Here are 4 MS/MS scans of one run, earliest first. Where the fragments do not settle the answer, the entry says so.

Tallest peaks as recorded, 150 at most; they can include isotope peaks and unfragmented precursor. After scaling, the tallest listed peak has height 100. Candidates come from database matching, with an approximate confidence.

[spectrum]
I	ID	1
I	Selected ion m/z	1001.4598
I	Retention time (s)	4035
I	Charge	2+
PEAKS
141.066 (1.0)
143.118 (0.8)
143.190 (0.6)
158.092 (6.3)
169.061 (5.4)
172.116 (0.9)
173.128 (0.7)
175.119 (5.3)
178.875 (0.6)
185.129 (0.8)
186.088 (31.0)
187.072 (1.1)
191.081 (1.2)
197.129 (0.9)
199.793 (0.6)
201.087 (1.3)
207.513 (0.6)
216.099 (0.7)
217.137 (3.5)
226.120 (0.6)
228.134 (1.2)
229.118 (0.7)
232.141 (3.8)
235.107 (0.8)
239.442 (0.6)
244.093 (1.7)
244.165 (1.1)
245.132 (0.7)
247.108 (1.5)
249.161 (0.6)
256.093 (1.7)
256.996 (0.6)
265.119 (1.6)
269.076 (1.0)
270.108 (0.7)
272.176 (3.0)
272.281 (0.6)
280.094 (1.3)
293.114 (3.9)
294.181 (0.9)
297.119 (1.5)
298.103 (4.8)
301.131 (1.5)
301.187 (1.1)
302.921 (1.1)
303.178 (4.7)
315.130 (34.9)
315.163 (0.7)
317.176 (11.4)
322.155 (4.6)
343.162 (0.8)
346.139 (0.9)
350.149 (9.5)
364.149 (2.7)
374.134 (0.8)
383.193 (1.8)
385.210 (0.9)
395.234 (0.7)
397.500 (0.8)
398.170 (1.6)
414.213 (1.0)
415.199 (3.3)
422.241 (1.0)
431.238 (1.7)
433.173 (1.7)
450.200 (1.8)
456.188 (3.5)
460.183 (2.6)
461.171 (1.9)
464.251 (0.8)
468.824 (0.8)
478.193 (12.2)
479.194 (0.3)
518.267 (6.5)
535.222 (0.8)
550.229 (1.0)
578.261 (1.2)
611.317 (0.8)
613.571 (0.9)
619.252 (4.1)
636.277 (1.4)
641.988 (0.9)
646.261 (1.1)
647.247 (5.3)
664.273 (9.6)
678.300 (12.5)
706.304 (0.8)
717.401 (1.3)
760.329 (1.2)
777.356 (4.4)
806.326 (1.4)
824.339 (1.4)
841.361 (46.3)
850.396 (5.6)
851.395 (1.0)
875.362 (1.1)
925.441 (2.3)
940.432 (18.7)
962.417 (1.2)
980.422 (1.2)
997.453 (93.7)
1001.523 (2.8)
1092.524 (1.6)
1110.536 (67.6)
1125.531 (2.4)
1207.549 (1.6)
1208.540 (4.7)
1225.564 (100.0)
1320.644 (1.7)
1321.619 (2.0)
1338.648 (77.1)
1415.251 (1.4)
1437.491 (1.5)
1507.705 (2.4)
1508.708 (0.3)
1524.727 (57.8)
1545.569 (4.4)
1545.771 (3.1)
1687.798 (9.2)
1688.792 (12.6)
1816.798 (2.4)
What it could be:
#1 NAEYWIDLGVYC[Carbamidomethyl]SQAGR 99%
Elemental formula: C88H128N24O28S; Precursor mass error: -0.0 ppm; Backbone bonds with an ion: 15 of 16; Precursor neutral mass: 2000.905 Da; Order not fixed by the main ion series: N1-A2
Marked peaks: y11+ 1225.564; y9+ 997.453; y12+ 1338.648; y10+ 1110.536; y13+ 1524.727; y7+ 841.361; b3+ 315.130; b2+ 186.088; y8+ 940.432; y14+ isotope 1688.792; y6+ 678.300; b4+ 478.193; b5+ 664.273; internal YW 350.149; y14+ 1687.798; y5+ 518.267; a2+ 158.092; b2-NH3+ 169.061; b5-NH3+ 647.247; y1+ 175.119; b3-NH3+ 298.103; y11-NH3+ 1208.540; y3+ 303.178; internal YW-CO 322.155; b6+ 777.356; internal EY 293.114; y2+ 232.141; internal WID 415.199; internal AEY 364.149; b4-H2O+ 460.183; y13-NH3+ 1507.705; y12-NH3+ 1321.619; b4-NH3+ 461.171; a4+ 450.200; y4+ 431.238; y12-H2O+ 1320.644; internal EY-CO 265.119; y11-H2O+ 1207.549; y10-H2O+ 1092.524; b3-H2O+ 297.119; a5+ 636.277; y7-NH3+ 824.339; internal AE 201.087; y9-NH3+ 980.422; b6-NH3+ 760.329; internal YWID 578.261; b7-NH3+ 875.362; b5-H2O+ 646.261; internal AEYW 550.229; y4-NH3+ 414.213; internal DLGV 385.210; internal AEY-H2O 346.139; internal ID 229.118; internal SQ 216.099; y13-NH3+ isotope 1508.708; internal EYW 479.194

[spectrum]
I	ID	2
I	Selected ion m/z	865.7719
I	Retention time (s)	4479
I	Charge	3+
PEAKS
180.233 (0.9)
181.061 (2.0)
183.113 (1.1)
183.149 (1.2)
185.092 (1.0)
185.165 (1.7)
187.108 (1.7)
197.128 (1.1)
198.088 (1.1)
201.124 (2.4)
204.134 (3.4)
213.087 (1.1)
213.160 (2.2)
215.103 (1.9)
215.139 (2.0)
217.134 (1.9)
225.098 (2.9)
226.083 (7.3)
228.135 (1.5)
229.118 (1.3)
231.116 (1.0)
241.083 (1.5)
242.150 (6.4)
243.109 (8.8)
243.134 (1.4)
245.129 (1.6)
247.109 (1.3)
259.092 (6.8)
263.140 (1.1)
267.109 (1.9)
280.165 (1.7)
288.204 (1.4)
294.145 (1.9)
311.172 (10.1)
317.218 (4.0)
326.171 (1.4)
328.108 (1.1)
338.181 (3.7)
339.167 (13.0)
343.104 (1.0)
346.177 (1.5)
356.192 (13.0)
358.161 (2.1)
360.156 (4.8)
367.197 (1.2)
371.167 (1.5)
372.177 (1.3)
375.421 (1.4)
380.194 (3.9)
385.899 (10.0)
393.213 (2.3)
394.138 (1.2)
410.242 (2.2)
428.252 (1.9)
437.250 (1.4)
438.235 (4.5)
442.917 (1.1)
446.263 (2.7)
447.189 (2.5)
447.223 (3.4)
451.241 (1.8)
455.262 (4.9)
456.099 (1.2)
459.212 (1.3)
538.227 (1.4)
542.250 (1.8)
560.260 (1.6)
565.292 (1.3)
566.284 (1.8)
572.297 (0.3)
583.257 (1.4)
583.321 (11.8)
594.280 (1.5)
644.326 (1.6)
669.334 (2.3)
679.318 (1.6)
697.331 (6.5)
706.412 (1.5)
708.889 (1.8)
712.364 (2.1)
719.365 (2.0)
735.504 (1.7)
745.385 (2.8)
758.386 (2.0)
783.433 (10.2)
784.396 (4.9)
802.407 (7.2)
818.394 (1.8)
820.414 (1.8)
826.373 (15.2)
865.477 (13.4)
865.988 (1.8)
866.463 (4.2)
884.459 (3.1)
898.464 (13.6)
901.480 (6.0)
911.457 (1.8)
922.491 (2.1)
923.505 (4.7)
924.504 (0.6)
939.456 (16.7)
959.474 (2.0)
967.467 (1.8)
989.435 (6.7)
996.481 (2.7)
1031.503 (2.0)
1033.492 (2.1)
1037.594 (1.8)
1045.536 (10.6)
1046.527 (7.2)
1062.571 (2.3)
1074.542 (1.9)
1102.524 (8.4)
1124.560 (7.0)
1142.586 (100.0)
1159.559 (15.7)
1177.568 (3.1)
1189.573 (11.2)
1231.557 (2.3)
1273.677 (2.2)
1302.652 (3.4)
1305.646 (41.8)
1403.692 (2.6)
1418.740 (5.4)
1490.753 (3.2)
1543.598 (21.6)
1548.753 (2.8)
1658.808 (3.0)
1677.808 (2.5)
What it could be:
#1 QNIVYTTVEEIYPFDSLHELGK 99%
Elemental formula: C119H179N27O38; Precursor mass error: +1.3 ppm; Backbone bonds with an ion: 15 of 21; Source protein: Cytidine deaminase (cdd, A0A0B7GU27); Precursor neutral mass: 2594.294 Da; Order not fixed by the main ion series: Q1-N2, Y5-T6, V8-E10, S16-L17, G21-K22
Marked peaks: y10+ 1142.586; y11+ 1305.646; b10-H2O+ 1159.559; y8+ 898.464; b3-NH3+ 339.167; b3+ 356.192; y5+ 583.321; y9+ 1045.536; y7+ 783.433; b2+ 243.109; b2-NH3+ 226.083; b7-H2O+ 802.407; internal EE 259.092; internal PFDSLH 697.331; b8-H2O+ 901.480; y12+ 1418.740; b4+ 455.262; internal PFD 360.156; b4-NH3+ 438.235; y3+ 317.218; internal LHE 380.194; b3-H2O+ 338.181; y2+ 204.134; b10+ 1177.568; y14-H2O+ 1658.808; b2-H2O+ 225.098; y4+ 446.263; internal PFDS 447.189; internal TV 201.124; internal IV 213.160; internal VEE 358.161; b6+ 719.365; internal EI-CO 215.139; b9-NH3+ 1031.503; internal PF-CO 217.134; internal HE 267.109; y4-H2O+ 428.252; b7+ 820.414; y2-NH3+ 187.108; internal IV-CO 185.165; y11-H2O++ 644.326; internal PF 245.129; internal EE-H2O 241.083; internal NI 228.135; internal EI 243.134; b4-H2O+ 437.250; internal VE 229.118; internal TVEE 459.212; internal EEI 372.177; internal VY 263.140; internal TV-H2O 183.113

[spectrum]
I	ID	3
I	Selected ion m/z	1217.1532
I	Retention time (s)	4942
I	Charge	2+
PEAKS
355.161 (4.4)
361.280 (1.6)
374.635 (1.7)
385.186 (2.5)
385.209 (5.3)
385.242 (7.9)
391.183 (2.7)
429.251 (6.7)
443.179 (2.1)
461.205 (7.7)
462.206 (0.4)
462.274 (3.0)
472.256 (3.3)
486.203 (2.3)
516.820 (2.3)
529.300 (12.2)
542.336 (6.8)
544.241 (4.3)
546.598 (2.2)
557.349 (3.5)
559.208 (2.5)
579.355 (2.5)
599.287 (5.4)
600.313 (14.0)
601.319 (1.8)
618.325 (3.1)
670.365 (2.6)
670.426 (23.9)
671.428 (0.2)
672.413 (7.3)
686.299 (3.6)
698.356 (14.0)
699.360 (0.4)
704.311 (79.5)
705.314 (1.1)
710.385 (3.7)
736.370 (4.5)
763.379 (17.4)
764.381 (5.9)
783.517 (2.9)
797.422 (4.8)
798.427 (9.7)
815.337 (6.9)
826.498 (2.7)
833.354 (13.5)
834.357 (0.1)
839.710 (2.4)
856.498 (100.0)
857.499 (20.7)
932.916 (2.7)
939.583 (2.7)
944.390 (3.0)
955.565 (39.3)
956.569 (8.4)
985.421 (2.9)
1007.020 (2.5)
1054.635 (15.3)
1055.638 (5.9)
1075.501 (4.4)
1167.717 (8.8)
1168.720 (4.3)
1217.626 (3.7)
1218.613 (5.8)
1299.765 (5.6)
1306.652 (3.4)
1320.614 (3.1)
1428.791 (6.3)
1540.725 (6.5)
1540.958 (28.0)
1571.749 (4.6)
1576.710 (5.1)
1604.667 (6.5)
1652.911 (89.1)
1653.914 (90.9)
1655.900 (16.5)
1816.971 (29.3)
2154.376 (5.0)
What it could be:
#1 GATLGFAYPQEMLVVPSPIAIMK 90%
Elemental formula: C113H181N25O30S2; Precursor mass error: +2.9 ppm; Backbone bonds with an ion: 8 of 22; Source protein: ABC transporter substrate-binding protein (FUT82_16130, A0A0B7GUW2); Precursor neutral mass: 2432.292 Da; Order not fixed by the main ion series: G1-A7, P9-M12, P16-S17, P18-I19, A20-K23
Marked peaks: y8+ 856.498; y15+ isotope 1653.914; y15+ 1652.911; y9+ 955.565; y8+ isotope 857.499; b8-H2O+ 763.379; y10+ 1054.635; internal PQEMLV 698.356; b7-H2O+ 600.313; y11+ 1167.717; y9+ isotope 956.569; y6+ 672.413; internal IAIM 429.251; b8-H2O+ isotope 764.381; y10+ isotope 1055.638; internal PQEML 599.287; internal PQE 355.161; y11+ isotope 1168.720; b7+ 618.325; y4+ 462.274; internal PQEM 486.203; b7-H2O+ isotope 601.319; internal PQEMLV isotope 699.360

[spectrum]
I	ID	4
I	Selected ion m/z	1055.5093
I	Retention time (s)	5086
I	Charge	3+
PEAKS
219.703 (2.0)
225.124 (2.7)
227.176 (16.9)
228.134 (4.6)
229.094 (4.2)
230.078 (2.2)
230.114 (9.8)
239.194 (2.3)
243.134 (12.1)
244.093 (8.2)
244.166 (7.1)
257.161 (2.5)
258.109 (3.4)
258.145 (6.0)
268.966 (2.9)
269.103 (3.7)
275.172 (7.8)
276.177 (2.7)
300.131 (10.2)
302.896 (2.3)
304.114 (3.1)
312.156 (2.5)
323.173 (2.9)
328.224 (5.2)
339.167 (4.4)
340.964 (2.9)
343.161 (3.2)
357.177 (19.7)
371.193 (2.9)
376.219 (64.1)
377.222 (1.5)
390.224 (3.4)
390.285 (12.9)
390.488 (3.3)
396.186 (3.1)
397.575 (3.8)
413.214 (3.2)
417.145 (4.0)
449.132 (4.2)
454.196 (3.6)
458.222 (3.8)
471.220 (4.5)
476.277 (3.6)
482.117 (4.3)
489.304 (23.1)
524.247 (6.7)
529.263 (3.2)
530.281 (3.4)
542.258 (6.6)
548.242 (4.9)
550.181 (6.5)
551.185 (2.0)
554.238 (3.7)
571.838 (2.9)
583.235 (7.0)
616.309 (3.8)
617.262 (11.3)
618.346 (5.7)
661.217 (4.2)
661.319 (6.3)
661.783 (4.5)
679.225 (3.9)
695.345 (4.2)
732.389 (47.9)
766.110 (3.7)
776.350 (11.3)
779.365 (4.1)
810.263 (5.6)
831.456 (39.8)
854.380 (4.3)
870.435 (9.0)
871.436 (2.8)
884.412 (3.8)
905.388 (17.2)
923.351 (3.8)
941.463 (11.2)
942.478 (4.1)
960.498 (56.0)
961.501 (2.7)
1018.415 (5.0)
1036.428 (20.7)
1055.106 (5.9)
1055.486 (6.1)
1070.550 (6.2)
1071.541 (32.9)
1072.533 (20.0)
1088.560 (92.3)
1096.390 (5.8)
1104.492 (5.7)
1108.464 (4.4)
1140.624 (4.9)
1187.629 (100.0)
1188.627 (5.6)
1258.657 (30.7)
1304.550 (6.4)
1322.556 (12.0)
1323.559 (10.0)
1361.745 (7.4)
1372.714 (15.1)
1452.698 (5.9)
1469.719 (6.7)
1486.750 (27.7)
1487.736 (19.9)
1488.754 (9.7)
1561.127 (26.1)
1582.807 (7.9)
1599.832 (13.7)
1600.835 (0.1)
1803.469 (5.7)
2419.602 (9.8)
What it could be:
#1 VITDSM[Oxidation]DEMASGAIQINNAVQEVNEITQK 55%
#2 VITDSMDEM[Oxidation]ASGAIQINNAVQEVNEITQK 30%
Too few site-determining ions to place the modification firmly.
Source protein: Cache domain protein (TPHV1_170063, A0A0B7GUV1); Precursor neutral mass: 3163.506 Da
Marked peaks, assuming the first: y10+ 1187.629; y9+ 1088.560; y3+ 376.219; y8+ 960.498; y6+ 732.389; y7+ 831.456; y9-NH3+ 1071.541; y11+ 1258.657; y13+ 1486.750; y4+ 489.304; internal VQE 357.177; y12+ 1372.714; y14+ 1599.832; internal EI 243.134; internal NNA 300.131; internal TQ 230.114; internal NE 244.093; y14-NH3+ 1582.807; y2+ 275.172; y13-NH3+ 1469.719; y9-H2O+ 1070.550; y2-NH3+ 258.145; y5+ 618.346; y10+ isotope 1188.627; internal IN 228.134; internal QEVN 471.220; internal VQE-H2O 339.167; internal NN 229.094; internal NEIT 458.222; internal QE 258.109; internal EVN 343.161; internal INNA 413.214; internal TDS 304.114; y8+ isotope 961.501; y2+ isotope 276.177; internal EI-H2O 225.124; y2-H2O+ 257.161; y3+ isotope 377.222; y14+ isotope 1600.835

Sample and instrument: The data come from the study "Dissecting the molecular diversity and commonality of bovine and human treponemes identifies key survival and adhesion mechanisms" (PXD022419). The sample: organism: Treponema phagedenis; material: cell pellet. Peptides were produced with trypsin as the protease. Data acquired on Q Exactive.